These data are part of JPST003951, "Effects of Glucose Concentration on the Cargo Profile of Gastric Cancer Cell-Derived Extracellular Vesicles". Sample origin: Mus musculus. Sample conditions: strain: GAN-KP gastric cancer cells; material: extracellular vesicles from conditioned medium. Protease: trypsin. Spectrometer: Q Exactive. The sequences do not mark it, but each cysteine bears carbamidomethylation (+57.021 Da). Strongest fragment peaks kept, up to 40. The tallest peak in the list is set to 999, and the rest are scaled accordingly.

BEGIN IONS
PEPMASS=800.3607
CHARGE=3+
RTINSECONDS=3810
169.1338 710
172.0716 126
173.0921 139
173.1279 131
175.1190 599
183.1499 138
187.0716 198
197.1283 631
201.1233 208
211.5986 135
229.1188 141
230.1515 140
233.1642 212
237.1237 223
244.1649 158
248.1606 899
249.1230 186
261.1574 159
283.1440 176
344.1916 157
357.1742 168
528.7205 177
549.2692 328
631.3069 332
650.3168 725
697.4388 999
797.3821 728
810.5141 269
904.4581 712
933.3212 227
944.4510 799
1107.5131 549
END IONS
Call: GEPVFTGEVDCTYFFTWDTK
Assignment confidence: 90%
Modifications: only the fixed ones | Formula: C111H151N23O35S | Monoisotopic mass: 2398.0464 Da | Error: +5.8 ppm | Intensity explained: 58% | Cleavages seen: 8 of 19 | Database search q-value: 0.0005 | Protein's organism: Mus musculus | Measured neutral mass: 2398.060 Da | Stretches of unproven order: G1-E2, P3-T6, G7-T12, W17-D18, T19-K20
Marked peaks: y2 248.1606 | y4 549.2692 | y5 650.3168 | y6 797.3821 | y7 944.4510 | y8 1107.5131 | b2 187.0716 | b6 631.3069 | y2-18 230.1515 | y3-18^2+ 173.0921 | int. PV-28 169.1338 | int. PV 197.1283 | int. EV-28 201.1233 | int. EV 229.1188 | int. FT 249.1230